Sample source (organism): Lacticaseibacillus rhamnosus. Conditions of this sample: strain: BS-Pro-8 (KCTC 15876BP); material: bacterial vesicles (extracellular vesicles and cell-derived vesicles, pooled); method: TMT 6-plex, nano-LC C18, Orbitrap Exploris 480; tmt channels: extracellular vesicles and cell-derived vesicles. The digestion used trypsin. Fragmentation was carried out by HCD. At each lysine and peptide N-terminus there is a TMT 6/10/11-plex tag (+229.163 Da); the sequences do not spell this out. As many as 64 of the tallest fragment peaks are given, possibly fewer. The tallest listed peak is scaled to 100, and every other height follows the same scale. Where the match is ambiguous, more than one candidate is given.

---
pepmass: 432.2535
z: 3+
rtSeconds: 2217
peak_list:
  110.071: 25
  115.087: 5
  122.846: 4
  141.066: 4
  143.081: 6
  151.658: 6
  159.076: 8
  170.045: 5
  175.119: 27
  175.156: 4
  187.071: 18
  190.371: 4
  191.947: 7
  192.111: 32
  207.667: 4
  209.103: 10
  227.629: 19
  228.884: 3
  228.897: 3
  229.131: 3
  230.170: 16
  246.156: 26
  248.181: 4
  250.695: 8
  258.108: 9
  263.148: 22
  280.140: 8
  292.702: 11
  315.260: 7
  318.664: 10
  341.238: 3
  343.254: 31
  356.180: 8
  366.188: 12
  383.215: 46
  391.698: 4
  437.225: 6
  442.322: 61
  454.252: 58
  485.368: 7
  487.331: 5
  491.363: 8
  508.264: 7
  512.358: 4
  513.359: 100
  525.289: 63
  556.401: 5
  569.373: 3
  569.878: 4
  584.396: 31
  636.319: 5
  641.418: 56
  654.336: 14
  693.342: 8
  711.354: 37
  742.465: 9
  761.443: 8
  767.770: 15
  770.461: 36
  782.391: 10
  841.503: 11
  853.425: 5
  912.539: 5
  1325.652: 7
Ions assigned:
  175.12 y_1
  246.16 y_2
  383.22 y_3
  192.11 y_3^2
  454.25 y_4
  227.63 y_4^2
  525.29 y_5
  263.15 y_5^2
  654.34 y_6
  711.35 y_7
  356.18 y_7^2
  782.39 y_8
  391.70 y_8^2
  853.43 y_9
  343.25 b_1
  442.32 b_2
  513.36 b_3
  584.40 b_4
  641.42 b_5
  770.46 b_6
  841.50 b_7
  912.54 b_8
  229.13 y_2-NH3
  366.19 y_3-NH3
  437.23 y_4-NH3
  508.26 y_5-NH3
  636.32 y_6-H2O
  318.66 y_6-H2O^2
  693.34 y_7-H2O
  315.26 a_1
  485.37 a_3
  556.40 a_4
  742.47 a_6
  115.09 int(AA-CO)
  143.08 int(AA)
  159.08 int(GE-CO)
  187.07 int(GE)
  209.10 int(AH)
  258.11 int(AGE)
  280.14 int(AAH)
  110.07 imm H
  230.17 intact tag
Suggested sequence: LVAAGEAAHAR (secure)
Modified residues: only the fixed ones
Calculated monoisotopic mass: 1293.7356 Da
Mass error: +2.4 ppm
Matched intensity: 88%
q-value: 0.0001
Observed mass: 1293.739 Da